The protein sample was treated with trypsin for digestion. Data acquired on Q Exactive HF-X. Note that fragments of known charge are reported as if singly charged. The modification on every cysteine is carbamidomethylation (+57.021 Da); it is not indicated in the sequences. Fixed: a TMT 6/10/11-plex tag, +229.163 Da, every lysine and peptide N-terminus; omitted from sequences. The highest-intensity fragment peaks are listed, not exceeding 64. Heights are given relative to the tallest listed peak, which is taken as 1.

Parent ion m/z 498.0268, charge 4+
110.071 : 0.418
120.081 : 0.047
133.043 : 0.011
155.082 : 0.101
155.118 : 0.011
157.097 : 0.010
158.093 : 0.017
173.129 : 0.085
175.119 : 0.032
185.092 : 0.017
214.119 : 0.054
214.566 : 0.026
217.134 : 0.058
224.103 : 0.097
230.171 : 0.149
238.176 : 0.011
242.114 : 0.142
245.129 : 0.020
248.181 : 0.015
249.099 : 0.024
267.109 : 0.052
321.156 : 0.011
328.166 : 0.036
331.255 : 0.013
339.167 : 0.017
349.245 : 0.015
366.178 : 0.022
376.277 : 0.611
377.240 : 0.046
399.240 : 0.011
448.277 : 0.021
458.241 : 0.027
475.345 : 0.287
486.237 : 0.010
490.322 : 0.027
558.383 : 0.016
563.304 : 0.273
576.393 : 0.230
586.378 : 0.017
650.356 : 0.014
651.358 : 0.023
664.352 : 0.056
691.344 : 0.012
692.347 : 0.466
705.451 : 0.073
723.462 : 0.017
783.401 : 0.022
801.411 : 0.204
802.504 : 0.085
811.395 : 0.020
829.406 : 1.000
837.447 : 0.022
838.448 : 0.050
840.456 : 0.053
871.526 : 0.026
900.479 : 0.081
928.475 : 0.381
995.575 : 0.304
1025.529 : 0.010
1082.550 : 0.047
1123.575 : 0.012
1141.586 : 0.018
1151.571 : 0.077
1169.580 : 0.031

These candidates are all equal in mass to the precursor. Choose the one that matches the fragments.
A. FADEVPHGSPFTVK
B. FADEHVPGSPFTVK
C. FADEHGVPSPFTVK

Answer: B (FADEHVPGSPFTVK).

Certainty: firm, 99%
Marked peaks: 110.071 [imm H], 120.081 [imm F], 155.082 [internal PG], 157.097 [internal SP-CO], 185.092 [internal SP], 217.134 [internal PF-CO], 224.103 [internal PGS-H2O], 230.171 [cleaved tag], 238.176 [y2++], 242.114 [internal PGS], 245.129 [internal PF], 249.099 [internal EH-H2O], 267.109 [internal EH], 339.167 [internal PGSP], 349.245 [a1], 366.178 [internal EHV], 376.277 [y1], 377.240 [b1], 448.277 [b2], 475.345 [y2], 486.237 [internal PGSPF], 558.383 [y3-H2O], 563.304 [b3], 576.393 [y3], 664.352 [a4], 692.347 [b4], 705.451 [y4-H2O], 723.462 [y4], 801.411 [a5], 802.504 [y5-H2O], 811.395 [b5-H2O], 829.406 [b5], 900.479 [a6], 928.475 [b6], 1025.529 [b7], 1082.550 [b8], 1141.586 [a9], 1151.571 [b9-H2O], 1169.580 [b9]